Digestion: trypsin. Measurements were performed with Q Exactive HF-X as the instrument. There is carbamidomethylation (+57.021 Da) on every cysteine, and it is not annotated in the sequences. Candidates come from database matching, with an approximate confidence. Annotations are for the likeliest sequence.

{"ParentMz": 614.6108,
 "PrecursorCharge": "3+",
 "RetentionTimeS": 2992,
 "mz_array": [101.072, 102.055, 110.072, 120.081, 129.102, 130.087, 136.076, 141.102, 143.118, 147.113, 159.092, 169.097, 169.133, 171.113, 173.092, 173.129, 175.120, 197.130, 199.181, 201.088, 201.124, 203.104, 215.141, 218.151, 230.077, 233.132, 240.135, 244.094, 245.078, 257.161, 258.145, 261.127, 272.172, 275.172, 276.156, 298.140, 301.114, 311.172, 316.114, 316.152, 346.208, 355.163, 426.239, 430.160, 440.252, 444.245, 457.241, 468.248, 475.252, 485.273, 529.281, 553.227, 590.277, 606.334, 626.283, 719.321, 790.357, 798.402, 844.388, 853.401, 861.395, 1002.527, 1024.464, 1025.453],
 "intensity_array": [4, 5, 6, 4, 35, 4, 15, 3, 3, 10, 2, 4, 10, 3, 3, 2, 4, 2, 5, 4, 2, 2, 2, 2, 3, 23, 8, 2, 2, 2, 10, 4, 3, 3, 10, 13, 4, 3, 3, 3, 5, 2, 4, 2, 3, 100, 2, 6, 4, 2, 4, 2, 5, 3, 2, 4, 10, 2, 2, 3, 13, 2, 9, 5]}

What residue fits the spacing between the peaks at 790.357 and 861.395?
Difference 71.038, in line with alanine (A) (residue mass 71.037).

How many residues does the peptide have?
The peptide is 16 residues long.

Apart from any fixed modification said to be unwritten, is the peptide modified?
Yes, it carries oxidation on M1.

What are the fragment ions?
| m/z | ion |
|---|---|
| 147.113 | y(1) +K |
| 275.172 | y(2) +Q |
| 346.208 | y(3) +A |
| 475.252 | y(4) +E |
| 590.277 | y(5) +D |
| 719.321 | y(6) +E |
| 790.357 | y(7) +A |
| 861.395 | y(8) +A |
| 1024.464 | y(9) +Y |
| 261.127 | b(2) +M[Oxidation]I |
| 129.102 | y(1)-H2O |
| 130.087 | y(1)-NH3 |
| 257.161 | y(2)-H2O |
| 258.145 | y(2)-NH3 |
| 457.241 | y(4)-H2O |
| 197.130 | b(2)-CH4SO |
| 311.172 | b(3)-CH4SO |
| 626.283 | b(6)-CH4SO |
| 233.132 | a(2) |
| 301.114 | NDA internal |
| 316.114 | DAE internal |
| 430.160 | NDAE internal |
| 101.072 | Q immonium |
| 102.055 | E immonium |
| 136.076 | Y immonium |

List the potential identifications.
M[Oxidation]INDAEKYAAEDEAQK - high